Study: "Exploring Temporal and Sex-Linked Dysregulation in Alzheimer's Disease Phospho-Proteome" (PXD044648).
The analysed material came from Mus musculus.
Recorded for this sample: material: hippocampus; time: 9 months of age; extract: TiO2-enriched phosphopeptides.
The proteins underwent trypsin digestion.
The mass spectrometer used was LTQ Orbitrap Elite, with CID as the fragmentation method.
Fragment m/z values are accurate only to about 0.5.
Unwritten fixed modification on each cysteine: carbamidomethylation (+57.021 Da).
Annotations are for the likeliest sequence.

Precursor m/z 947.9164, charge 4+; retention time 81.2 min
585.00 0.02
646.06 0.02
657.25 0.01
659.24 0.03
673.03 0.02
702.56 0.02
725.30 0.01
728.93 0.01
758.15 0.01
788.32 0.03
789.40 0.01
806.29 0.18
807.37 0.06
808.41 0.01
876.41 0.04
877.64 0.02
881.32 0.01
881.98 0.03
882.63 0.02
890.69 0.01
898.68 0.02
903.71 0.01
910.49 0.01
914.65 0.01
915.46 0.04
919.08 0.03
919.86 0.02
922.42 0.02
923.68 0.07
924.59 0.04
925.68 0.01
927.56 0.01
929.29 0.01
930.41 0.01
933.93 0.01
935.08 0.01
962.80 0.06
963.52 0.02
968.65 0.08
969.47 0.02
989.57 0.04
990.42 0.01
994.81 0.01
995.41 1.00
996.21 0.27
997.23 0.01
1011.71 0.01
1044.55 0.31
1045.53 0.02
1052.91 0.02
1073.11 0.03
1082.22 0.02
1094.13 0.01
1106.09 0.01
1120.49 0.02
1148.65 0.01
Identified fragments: 876.41 -> y18++ | 968.65 -> y20++ +PS | 1044.55 -> y30+++ | 659.24 -> b6 | 806.29 -> b7 +F | 807.37 -> b7 13C
First choice: DSLDDLFPNEDEQS[+79.9663]PAPSPGGGDVAAQHGGYEIPAR (moderate, 80%) or DSLDDLFPNEDEQSPAPS[+79.9663]PGGGDVAAQHGGYEIPAR (very low, 10%)
Source protein: Kinesin light chain 2 (Klc2, O88448); Protein positions: 161-196; Species: Mus musculus